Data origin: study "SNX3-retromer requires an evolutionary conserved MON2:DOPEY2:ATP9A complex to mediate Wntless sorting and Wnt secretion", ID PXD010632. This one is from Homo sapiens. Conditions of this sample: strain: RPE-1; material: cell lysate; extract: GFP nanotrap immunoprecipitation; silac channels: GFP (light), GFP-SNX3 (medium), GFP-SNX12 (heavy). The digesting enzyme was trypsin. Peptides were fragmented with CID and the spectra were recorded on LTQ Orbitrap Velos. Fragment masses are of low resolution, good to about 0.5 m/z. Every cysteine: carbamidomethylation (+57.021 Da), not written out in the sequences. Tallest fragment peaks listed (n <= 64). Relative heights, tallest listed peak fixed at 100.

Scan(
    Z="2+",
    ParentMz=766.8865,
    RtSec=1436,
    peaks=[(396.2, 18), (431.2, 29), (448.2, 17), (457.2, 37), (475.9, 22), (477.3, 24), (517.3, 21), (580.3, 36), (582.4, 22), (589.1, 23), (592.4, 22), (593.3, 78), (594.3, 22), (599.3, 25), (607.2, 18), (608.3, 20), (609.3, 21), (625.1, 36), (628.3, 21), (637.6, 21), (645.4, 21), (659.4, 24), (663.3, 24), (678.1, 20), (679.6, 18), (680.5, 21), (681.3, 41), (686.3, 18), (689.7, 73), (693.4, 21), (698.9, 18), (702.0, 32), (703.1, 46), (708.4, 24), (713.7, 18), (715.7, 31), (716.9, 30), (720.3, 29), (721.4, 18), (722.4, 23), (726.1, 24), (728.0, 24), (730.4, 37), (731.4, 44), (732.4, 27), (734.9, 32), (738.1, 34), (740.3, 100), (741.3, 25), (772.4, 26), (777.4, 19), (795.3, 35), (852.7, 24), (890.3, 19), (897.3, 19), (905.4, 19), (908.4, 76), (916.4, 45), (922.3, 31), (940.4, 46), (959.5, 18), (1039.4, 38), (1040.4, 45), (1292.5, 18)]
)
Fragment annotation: 593.3 -> y_5, 708.4 -> y_6, 795.3 -> y_7, 908.4 -> y_8, 1039.4 -> y_9, 589.1 -> y_10^2, 625.1 -> b_5, 738.1 -> b_6, 940.4 -> b_8, 777.4 -> y_7-18, 890.3 -> y_8-18, 477.3 -> b_4-17, 607.2 -> b_5-18, 608.3 -> b_5-17, 720.3 -> b_6-18, 922.3 -> b_8-18, 594.3 -> y_5+i, 721.4 -> b_6-18+i
Interpretation: ELNHMLSDTGNR(+10.01)K(+8.01) - 0.99
Mods: a heavy SILAC label on R12 and a heavy SILAC label on K13
Elemental formula: C49[13C]12H103N15[15N]6O22S
Cleavages seen: 6 of 12
Protein: Protein S100-A16 (S100A16, Q96FQ6)
Protein positions: 45-57